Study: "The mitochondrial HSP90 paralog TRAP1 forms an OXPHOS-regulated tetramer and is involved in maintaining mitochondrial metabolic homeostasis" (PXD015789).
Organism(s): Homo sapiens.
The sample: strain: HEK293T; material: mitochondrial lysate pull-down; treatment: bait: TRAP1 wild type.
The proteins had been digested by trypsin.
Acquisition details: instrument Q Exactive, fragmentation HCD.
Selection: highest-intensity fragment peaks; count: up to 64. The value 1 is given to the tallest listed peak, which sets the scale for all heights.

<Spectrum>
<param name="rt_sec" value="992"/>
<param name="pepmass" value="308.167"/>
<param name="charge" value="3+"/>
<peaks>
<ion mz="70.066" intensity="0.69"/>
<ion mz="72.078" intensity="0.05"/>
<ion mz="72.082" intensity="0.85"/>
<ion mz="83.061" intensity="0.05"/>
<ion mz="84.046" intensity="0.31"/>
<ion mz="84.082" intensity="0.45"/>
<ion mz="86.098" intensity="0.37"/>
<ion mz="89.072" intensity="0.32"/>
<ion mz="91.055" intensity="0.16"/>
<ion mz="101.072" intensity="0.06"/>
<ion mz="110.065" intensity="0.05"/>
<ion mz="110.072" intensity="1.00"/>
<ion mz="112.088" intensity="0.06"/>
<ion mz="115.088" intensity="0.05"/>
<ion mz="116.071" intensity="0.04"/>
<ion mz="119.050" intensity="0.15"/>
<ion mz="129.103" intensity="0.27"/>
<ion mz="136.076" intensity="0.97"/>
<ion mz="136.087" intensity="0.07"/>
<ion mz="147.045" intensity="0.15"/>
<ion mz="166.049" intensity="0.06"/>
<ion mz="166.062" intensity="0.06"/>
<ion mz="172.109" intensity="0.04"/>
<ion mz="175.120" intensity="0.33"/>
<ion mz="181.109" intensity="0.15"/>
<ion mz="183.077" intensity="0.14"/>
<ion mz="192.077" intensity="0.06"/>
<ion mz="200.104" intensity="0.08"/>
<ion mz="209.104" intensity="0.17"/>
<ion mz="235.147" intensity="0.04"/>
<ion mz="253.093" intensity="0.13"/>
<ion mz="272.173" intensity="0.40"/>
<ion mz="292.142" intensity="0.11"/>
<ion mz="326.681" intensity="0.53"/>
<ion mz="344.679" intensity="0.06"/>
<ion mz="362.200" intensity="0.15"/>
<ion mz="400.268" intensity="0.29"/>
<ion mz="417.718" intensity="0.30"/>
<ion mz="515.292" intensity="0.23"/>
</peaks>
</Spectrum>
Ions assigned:
* 70.066 = imm(P)
* 84.046 = imm(Q-NH3)
* 84.082 = imm(K-NH3)
* 101.072 = imm(Q)
* 110.072 = imm(H)
* 112.088 = imm(R-NH3)
* 172.109 = a2
* 175.120 = y1
* 181.109 = AH-CO internal
* 183.077 = b2-NH3
* 200.104 = b2
* 209.104 = AH internal
* 253.093 = HD internal
* 272.173 = y2
* 326.681 = y5^2
* 362.200 = y6^2
* 400.268 = y3
* 417.718 = y7-NH3^2
* 515.292 = y4
Leading candidate: AQAHDKPR (99%)
Mods: none | Chemical formula: C38H63N15O12 | Calculated monoisotopic mass: 921.4781 Da | Intensity explained: 58% | Cleavages seen: 6 of 7 | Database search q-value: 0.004 | Source protein: Heat shock protein 75 kDa, mitochondrial (TRAP1, Q12931) | Location: 319-326 | Peptide ends: one end was not made by the enzyme